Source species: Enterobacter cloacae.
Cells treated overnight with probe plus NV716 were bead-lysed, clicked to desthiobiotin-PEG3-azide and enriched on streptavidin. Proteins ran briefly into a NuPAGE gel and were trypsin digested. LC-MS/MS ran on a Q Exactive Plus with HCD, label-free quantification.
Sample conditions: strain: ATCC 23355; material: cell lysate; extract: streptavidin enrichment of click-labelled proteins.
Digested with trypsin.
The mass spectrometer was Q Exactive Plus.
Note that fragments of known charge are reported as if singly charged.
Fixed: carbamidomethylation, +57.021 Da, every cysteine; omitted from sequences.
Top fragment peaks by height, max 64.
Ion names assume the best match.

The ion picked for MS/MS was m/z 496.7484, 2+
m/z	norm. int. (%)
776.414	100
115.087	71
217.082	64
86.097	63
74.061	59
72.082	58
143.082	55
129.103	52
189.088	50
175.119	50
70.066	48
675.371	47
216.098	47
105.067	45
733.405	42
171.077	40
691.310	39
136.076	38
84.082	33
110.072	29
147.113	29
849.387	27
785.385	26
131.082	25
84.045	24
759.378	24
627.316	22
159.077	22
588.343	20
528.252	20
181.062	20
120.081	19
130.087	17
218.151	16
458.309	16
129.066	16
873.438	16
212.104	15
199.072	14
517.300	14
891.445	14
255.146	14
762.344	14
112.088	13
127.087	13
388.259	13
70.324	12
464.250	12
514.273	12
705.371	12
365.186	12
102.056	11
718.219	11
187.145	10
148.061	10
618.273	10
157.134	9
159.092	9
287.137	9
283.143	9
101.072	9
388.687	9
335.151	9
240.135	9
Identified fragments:
mz,ion
74.06,a1
84.05,Imm-E-H2O
84.08,Imm-K-NH3
86.10,Imm-L/I
102.06,Imm-E
129.10,y1-H2O
130.09,y1-NH3
147.11,y1
189.09,a2
199.07,b2-H2O
217.08,b2
218.15,y2
388.26,y4
517.30,y5
588.34,y6
675.37,y7
776.41,y8
873.44,y9-H2O
891.45,y9
ID: TDTSAEGLAK (high)
Formula: C40H69N11O18 | Calculated mass: 991.4822 Da | Precursor error: +0.0 ppm | Explained intensity: 39% | Source protein: Acetyl-CoA C-acetyltransferase (HWQ14_09445, A0A7H8UGI3) | Residues the ladder does not order: G7-L8